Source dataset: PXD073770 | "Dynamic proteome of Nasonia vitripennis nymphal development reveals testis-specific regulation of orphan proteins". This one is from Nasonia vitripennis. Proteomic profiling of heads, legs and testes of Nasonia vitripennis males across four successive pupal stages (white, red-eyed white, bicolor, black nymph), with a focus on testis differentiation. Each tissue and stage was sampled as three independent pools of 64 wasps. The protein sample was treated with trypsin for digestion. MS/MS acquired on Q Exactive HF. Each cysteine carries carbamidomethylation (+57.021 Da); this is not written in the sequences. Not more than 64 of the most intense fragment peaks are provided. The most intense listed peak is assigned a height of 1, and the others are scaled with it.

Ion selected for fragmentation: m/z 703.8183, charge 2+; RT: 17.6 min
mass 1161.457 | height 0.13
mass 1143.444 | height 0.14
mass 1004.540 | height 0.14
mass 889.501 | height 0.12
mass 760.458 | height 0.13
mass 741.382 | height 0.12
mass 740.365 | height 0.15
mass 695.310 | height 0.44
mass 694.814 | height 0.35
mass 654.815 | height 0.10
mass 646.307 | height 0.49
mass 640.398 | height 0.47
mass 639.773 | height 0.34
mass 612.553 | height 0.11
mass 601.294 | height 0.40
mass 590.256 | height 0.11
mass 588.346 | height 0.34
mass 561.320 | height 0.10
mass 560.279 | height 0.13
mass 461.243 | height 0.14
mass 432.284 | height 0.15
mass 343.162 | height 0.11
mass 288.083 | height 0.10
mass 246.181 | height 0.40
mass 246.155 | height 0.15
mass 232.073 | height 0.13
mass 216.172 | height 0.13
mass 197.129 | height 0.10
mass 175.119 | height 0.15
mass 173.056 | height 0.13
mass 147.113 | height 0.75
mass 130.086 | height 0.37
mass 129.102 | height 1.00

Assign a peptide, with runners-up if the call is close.
DGDDDEAKESVVK (confidence 0.99)

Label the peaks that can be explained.
129.102: y1-18 | 130.086: y1-17 | 147.113: y1 | 173.056: b2 | 246.181: y2 | 288.083: b3 | 432.284: y4 | 560.279: y10^2+ | 561.320: y5 | 646.307: y12^2+ | 694.814: p-18^2+ | 695.310: p-17^2+ | 760.458: y7 | 889.501: y8 | 1004.540: y9 | 1143.444: b11-18 | 1161.457: b11

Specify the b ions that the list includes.
b2, b3 and b11.